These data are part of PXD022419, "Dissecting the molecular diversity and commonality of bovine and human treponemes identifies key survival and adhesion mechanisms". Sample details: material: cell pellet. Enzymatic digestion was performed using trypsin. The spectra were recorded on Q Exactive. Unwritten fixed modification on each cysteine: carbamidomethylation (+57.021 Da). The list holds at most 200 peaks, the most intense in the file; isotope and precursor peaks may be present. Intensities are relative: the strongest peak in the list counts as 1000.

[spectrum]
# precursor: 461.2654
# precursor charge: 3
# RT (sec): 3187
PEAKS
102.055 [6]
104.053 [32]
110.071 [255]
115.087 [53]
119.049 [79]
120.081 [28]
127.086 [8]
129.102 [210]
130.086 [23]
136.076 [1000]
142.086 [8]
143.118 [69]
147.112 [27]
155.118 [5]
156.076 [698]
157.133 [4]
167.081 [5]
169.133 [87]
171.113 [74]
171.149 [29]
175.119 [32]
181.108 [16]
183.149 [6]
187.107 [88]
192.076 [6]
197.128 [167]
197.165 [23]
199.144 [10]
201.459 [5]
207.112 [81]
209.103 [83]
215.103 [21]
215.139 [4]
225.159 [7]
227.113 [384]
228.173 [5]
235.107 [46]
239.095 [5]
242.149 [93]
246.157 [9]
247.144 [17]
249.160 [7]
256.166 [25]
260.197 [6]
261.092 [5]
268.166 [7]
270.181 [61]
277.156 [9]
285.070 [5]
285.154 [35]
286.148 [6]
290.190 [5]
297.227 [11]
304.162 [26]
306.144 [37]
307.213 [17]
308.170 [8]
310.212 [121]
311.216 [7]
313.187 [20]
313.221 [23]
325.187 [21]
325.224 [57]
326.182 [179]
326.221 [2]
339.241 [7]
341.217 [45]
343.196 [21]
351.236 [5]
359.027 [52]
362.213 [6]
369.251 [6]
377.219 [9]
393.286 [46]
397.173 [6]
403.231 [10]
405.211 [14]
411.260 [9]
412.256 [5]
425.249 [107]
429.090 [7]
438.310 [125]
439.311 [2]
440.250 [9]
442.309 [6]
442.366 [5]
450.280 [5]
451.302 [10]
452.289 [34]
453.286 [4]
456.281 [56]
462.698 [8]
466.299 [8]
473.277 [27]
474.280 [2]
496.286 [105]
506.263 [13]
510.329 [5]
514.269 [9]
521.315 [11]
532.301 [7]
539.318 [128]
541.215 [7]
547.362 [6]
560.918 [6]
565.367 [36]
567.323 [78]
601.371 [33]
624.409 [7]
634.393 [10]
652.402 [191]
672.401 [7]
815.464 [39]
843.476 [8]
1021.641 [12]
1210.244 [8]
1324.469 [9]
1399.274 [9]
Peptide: DVKPVLYAAVVAH, 99%
Calculated mass: 1380.7765 Da | Error: -1.6 ppm | Explained intensity: 78% | Backbone bonds with an ion: 11 of 12 | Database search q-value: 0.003 | Protein match: Phosphoribosyltransferase domain-containing protein (HMPREF9195_02090, A0AA87TE91) | Position in protein: 56-68 | Observed mass: 1380.774 Da | Order taken from the database: D1-V2
Fragment matches: 110.071 immonium H, 136.076 immonium Y, 143.118 internal AV-CO, 156.076 y1, 169.133 internal PV-CO, 171.113 internal AV, 171.149 internal VV-CO, 187.107 a2, 197.128 internal PV, 199.144 internal VV, 207.112 internal YA-CO, 209.103 y2-H2O, 215.103 b2, 227.113 y2, 235.107 internal YA, 242.149 internal AAV, 249.160 internal LY-CO, 270.181 internal AVV, 277.156 internal LY, 306.144 internal YAA, 308.170 y3-H2O, 310.212 internal PVL, 311.216 internal PVL M+1, 325.187 b3-H2O, 325.224 internal VKP, 326.182 y3, 341.217 internal AAVV, 343.196 b3, 405.211 internal YAAV, 412.256 a4, 425.249 y4, 438.310 internal KPVL, 439.311 internal KPVL M+1, 440.250 b4, 473.277 internal PVLY, 474.280 internal PVLY M+1, 496.286 y5, 539.318 b5, 567.323 y6, 624.409 a6, 634.393 b6-H2O, 652.402 b6, 815.464 b7, 843.476 y8